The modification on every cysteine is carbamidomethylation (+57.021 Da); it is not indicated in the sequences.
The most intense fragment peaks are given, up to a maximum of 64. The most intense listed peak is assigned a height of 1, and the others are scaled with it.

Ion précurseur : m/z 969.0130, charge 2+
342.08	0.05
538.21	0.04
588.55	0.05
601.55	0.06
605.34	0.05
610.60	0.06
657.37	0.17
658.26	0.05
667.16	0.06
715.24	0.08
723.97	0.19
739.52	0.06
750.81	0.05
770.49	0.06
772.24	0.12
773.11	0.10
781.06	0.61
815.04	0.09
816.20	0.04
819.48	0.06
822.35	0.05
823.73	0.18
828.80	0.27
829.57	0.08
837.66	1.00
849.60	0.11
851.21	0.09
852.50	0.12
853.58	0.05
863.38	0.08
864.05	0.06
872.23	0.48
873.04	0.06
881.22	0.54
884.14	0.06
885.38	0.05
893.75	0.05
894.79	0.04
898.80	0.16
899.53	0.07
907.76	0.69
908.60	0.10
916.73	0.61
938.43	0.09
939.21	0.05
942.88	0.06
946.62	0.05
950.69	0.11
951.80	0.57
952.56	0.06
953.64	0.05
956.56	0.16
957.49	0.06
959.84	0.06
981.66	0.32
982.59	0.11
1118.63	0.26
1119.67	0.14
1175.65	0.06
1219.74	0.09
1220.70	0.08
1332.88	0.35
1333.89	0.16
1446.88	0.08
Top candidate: LGAVQNRLEHTINNLSAS [0.99]
Precursor mass error: -0.6 ppm | Bonds covered: 12 of 17 | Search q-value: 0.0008 | Species: Bacillus subtilis | Peptide ends: one end was not made by the enzyme
Fragment matches: 837.66 [b15^2+] | 916.73 [b17^2+] | 781.06 [b14^2+] | 881.22 [b16^2+] | 1332.88 [b12] | 981.66 [b9] | 1118.63 [b10] | 723.97 [b13^2+] | 1333.89 [b12 13C] | 956.56 [y9] | 1119.67 [b10 13C] | 852.50 [b8] | 982.59 [b9 13C] | 1219.74 [b11] | 1446.88 [b13] | 1220.70 [b11 13C] | 884.14 [y16^2+] | 819.48 [y8] | 739.52 [b7] | 957.49 [y9 13C] | 853.58 [b8 13C] | 605.34 [y6]

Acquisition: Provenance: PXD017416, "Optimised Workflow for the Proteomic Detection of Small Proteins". The analysed material came from Bacillus subtilis subsp. subtilis str. 168. Sample conditions: strain: 168 trp+; material: cells (intracellular proteins); extract: Lys-C digest; method: LTQ Orbitrap Elite, CID. For these spectra the fragmentation method was CID. Fragment m/z values are accurate only to about 0.5.